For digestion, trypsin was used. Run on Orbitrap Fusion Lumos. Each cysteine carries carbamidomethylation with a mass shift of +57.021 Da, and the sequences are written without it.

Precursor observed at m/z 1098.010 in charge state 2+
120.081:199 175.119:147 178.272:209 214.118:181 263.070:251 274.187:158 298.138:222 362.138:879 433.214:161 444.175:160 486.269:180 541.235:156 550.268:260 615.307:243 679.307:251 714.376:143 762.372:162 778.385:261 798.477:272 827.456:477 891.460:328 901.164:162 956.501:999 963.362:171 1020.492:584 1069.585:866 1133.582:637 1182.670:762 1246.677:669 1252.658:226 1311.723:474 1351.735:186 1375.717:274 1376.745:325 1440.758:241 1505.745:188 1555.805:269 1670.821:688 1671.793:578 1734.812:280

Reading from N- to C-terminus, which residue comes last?
R = arginine.

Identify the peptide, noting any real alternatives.
VDM(ox)VDDEELLELVEM(ox)EVR, 99%

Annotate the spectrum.
ion	m/z
y1+	175.12
y2+	274.19
b3-CH4SO+	298.14
b3+	362.14
y4-CH4SO+	486.27
y4+	550.27
y5-CH4SO+	615.31
y5+	679.31
y6-CH4SO+	714.38
y6+	778.39
y7-CH4SO+	827.46
y7+	891.46
y8-CH4SO+	956.50
y8+	1020.49
y9-CH4SO+	1069.59
y9+	1133.58
y10-CH4SO+	1182.67
y10+	1246.68
y11-CH4SO+	1311.72
y11+	1375.72
y12-CH4SO+	1440.76
y14-CH4SO+	1670.82
y14+	1734.81